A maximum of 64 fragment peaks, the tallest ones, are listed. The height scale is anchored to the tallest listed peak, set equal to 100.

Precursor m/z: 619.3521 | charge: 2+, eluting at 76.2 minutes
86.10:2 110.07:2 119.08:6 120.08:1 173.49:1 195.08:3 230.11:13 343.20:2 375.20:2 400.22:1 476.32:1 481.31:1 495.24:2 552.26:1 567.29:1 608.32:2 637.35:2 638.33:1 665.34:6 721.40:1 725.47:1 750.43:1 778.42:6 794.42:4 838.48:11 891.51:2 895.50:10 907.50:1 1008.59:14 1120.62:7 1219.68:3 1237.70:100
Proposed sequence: TQLGPPYHILV [0.99]
Mods: none
Molecular formula: C59H92N14O15
Error: +2.4 ppm
Share of listed intensity explained: 80%
Cleavages seen: 5 of 10
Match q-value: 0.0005
Protein match: rRNA-processing protein FCF1 homolog (FCF1, Q9Y324)
Location: 61-71
Taxon: Homo sapiens
What each peak is:
ion	m/z
imm L/I	86.10
imm H	110.07
b2	230.11
b3	343.20
b4	400.22
y4	481.31
internal PPYH	495.24
internal PPYHI	608.32
internal PPYHIL	721.40
y7	838.48
y8	895.50
y9	1008.59
b10	1120.62
precursor	1237.70
Probable second peptide in the scan: ALFLGVAYGATR, charge 2, m/z 619.85; its peaks: y5 567.29, y6 638.33, y8 794.42, y9 907.50

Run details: Origin (species): Homo sapiens. The sample: run type: fraction series; strain: SK-N-MC expressing HLA-A*02:01; material: cells; health: Ewing sarcoma; treatment: untreated; extract: HLA class I peptides (bb7.2 immunoprecipitation); fraction: 8. Digestion: none; peptides measured without protease treatment. Instrument = Orbitrap Fusion.